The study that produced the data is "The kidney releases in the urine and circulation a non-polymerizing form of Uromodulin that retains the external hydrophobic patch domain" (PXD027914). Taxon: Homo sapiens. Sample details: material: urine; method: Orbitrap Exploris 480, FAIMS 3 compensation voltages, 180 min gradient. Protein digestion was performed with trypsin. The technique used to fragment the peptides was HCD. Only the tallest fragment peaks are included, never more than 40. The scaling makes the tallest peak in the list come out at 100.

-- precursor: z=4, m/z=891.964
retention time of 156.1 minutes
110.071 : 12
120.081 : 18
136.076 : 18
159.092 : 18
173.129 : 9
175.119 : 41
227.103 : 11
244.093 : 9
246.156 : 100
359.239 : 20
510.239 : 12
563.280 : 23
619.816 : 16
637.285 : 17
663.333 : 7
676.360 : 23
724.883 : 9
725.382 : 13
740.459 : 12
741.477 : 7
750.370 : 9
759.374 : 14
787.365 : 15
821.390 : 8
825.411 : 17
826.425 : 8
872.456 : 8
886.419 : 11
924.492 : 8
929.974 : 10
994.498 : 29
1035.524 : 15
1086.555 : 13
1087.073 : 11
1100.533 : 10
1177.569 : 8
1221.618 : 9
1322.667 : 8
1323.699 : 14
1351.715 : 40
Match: SGNTFRPEVHLLPPPSEELALNELVTLTC[+47.9847]LAR [tentative]
Observed mass: 3563.827 Da
Interpreted peaks:
175.12 y1+
246.16 y2+
359.24 y3+
510.24 y4+
825.41 y7+
924.49 y8+
663.33 b6+
563.28 b10++
619.82 b11++
1351.72 b12+
676.36 b12++
724.88 b13++
929.97 b17++
994.50 b18++
1086.56 b20++
1221.62 b11-NH3+
227.10 int(PE)
244.09 int(NE)
637.29 int(PPPSEE)
110.07 imm H
120.08 imm F
725.38 b13++ iso1